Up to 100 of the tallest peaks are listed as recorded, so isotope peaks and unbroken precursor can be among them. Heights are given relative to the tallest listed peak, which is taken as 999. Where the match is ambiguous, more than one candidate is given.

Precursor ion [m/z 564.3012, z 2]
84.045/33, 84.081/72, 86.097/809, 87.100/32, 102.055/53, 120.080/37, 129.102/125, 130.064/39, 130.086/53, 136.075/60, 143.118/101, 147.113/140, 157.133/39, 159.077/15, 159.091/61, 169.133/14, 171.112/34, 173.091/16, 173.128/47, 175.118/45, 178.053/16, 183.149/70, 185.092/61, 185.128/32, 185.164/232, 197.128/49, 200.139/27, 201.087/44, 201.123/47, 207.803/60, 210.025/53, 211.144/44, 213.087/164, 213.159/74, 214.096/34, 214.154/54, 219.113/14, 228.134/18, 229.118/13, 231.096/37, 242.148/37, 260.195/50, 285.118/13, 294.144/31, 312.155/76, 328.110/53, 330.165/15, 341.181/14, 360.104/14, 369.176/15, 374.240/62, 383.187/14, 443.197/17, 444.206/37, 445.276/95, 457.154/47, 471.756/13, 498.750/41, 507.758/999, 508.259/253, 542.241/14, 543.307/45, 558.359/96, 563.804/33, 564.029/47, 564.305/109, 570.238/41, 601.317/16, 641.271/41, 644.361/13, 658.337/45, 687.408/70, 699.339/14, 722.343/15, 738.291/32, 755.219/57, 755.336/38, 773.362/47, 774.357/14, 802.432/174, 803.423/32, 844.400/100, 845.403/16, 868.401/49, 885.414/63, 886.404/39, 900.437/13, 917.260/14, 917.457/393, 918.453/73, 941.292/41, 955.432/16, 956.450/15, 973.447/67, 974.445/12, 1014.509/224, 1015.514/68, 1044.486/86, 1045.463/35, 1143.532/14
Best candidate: IPDDELANLK
ID confidence: 0.99
PTMs: none
Formula: C49H82N12O18
Mass error: +0.7 ppm
From protein: Acyl carrier protein (acpP, A0A9R0NU02)
Residues: 58-67
Order taken from the database: none
Marked peaks:
- 147.113: y1
- 260.195: y2
- 374.240: y3
- 445.276: y4
- 558.359: y5
- 687.408: y6
- 802.432: y7
- 917.457: y8
- 1014.509: y9
- 507.758: y9^2
- 211.144: b2
- 570.238: b5
- 868.401: b8
- 129.102: y1-H2O
- 130.086: y1-NH3
- 900.437: y8-NH3
- 498.750: y9-H2O^2
- 183.149: a2
- 542.241: a5
- 157.133: LA-CO internal
- 185.092: PD-CO internal
- 185.128: LA internal
- 200.139: NL-CO internal
- 213.087: PD internal
- 228.134: NL internal
- 360.104: DDE internal
- 457.154: PDDE internal
- 84.045: immonium E-H2O
- 84.081: immonium K-NH3
- 86.097: immonium L/I
- 102.055: immonium E
- 87.100: immonium L/I M+1
- 508.259: y9^2 M+1
- 918.453: y8 M+1
- 1015.514: y9 M+1

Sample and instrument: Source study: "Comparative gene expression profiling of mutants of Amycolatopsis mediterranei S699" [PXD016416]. Sample species: Amycolatopsis mediterranei S699. The protease here was trypsin. The spectra were recorded on Q Exactive.